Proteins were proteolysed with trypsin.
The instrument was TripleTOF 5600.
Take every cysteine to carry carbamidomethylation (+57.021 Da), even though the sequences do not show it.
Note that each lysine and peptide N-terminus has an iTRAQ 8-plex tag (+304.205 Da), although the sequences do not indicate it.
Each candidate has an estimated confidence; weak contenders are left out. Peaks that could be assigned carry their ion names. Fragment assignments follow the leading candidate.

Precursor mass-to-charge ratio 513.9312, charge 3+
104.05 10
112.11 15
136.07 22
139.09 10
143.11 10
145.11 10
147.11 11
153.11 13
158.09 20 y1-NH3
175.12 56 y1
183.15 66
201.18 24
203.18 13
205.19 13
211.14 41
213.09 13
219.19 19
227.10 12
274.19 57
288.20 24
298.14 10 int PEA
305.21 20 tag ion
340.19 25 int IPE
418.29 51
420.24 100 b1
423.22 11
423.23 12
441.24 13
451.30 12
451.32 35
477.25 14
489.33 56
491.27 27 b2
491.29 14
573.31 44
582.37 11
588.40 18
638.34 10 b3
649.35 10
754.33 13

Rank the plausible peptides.
DAFESIPEATR (near certain, 99%)